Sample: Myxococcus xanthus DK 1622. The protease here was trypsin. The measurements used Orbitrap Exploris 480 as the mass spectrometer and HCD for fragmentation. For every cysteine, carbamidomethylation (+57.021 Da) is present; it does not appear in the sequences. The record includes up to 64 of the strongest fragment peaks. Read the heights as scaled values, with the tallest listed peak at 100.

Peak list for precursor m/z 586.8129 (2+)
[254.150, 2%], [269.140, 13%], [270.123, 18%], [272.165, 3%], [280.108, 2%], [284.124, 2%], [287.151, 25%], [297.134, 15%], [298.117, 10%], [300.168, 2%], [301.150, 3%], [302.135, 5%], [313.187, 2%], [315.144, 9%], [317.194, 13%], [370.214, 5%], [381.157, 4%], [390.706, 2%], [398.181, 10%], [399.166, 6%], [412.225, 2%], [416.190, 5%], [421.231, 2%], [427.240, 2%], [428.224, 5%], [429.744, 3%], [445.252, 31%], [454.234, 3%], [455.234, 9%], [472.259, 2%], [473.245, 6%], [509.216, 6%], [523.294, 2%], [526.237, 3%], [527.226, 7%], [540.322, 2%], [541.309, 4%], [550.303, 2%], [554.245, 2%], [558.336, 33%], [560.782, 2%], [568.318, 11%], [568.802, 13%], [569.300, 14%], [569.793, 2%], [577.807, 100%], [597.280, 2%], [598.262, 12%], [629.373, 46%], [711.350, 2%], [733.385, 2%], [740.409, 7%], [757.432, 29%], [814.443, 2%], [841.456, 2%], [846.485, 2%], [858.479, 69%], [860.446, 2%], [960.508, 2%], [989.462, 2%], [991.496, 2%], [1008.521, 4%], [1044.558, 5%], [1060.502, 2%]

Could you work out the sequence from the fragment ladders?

Given a precursor m/z of 586.8129 and a charge of 2+, the neutral mass equals 1171.611 Da.

The y-ion series, read from the C-terminus, with a start of 19.018 (water plus a proton):
y ion 317.194: +298.176 = a stretch that the mass alone does not identify
y ion 445.252: +128.058 = Q
y ion 558.336: +113.084 = L/I
y ion 629.373: +71.037 = A
y ion 757.432: +128.059 = Q
y ion 858.479: +101.047 = T
y ion 1044.558: +186.079 = W
Taking the last y ion from MH+ leaves 128.06 = Q

b series (read from the N-terminus; start 1.007, a proton):
b2 315.144: +314.137 = a gap that fits Q + W (order open)
b3 416.190: +101.046 = T

So far the sequence reads QWTQALQ[gap 298.176], with masses in place of the unread parts. Read L as L or I.

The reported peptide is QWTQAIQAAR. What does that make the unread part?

298.176 Da is AAR, whose residues add up to 298.175.
Peptide mass: 1171.610 Da (calculated).

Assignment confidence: confident, 99%
Explained peaks: y3 = 317.194; y4 = 445.252; y5 = 558.336; y6 = 629.373; y7 = 757.432; y8 = 858.479; y8(2+) = 429.744; y9 = 1044.558; b2 = 315.144; b3 = 416.190; y3-NH3 = 300.168; y4-H2O = 427.240; y4-NH3 = 428.224; y5-NH3 = 541.309; y7-NH3 = 740.409; y8-NH3 = 841.456; y8-NH3(2+) = 421.231; b2-H2O = 297.134; b2-NH3 = 298.117; b3-H2O = 398.181; b3-NH3 = 399.166; b4-H2O = 526.237; b4-NH3 = 527.226; b5-H2O = 597.280; b5-NH3 = 598.262; b6-NH3 = 711.350; a2 = 287.151; precursor-H2O(2+) = 577.807; internal TQA = 301.150; internal QAI = 313.187